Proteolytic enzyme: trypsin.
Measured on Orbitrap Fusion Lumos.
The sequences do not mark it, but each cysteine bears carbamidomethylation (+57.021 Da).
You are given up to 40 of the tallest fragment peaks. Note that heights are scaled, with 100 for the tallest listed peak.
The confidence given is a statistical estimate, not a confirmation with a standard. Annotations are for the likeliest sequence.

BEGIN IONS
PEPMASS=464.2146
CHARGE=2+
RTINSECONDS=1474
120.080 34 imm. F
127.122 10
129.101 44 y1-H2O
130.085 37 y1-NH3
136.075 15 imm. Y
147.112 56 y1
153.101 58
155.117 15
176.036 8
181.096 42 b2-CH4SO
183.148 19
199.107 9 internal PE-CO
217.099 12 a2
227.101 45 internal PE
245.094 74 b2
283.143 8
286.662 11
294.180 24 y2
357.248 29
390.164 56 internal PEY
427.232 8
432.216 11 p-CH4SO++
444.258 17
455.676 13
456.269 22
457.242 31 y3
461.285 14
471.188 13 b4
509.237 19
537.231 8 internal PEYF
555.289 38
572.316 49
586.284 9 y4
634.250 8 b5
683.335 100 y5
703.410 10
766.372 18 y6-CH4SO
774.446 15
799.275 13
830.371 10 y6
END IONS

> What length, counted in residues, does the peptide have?
7 residues.

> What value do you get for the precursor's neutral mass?
926.415 Da, from (m/z − 1.00728) × 2.

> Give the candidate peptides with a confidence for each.
PM[Oxidation]PEYFK 99%

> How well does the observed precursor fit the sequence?
That is an error of -6.6 ppm, since the calculated m/z is 464.2177.

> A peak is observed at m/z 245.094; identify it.
Identity of m/z 245.094: b2 - the first 2 residues (PM), charge 1+.

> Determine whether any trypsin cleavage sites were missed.
The peptide contains none.